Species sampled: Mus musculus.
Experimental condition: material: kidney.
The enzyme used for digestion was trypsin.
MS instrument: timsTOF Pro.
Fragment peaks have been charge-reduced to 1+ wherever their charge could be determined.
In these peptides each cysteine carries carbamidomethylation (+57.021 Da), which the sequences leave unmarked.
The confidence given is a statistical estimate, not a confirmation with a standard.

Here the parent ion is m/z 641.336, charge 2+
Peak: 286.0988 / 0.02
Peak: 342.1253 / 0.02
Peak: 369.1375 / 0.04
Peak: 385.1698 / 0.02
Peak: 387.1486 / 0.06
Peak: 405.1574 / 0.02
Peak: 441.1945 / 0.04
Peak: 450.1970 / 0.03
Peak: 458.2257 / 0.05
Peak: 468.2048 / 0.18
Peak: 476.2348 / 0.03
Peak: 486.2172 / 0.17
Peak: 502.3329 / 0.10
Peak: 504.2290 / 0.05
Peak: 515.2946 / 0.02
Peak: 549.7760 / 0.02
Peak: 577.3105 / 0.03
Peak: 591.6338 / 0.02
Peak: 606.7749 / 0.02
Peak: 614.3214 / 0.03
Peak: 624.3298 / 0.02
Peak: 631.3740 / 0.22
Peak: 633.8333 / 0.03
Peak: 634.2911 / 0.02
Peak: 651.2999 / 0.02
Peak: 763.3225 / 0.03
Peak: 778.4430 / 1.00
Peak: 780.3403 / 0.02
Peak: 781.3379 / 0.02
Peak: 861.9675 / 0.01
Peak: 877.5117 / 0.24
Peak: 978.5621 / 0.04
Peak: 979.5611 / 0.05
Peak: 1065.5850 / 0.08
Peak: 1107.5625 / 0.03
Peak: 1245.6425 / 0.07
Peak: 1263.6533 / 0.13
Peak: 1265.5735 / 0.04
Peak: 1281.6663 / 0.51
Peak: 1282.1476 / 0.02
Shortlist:
1) ESSTVFELK[hydroxyisobutyryl]R - 90%
Elemental formula: C56H92N14O20
Share of listed intensity explained: 74%
Cleavages seen: 7 of 9
Protein: Elongin-B (Elob, P62869)
Position in protein: 20-29
Organism: Mus musculus
Observed mass: 1280.657 Da
Residues whose order the peaks leave open: E1-S2, L8-K9
Peak annotations: y3 (502.3329), y4 (631.3740), y5 (778.4430), y6 (877.5117), y7 (978.5621), y8 (1065.5850), b4 (405.1574), b5 (504.2290), b6 (651.2999), b7 (780.3403), b9 (1107.5625), b3-H2O (286.0988), b4-H2O (387.1486), b5-H2O (486.2172), a5 (476.2348), p (1281.6663)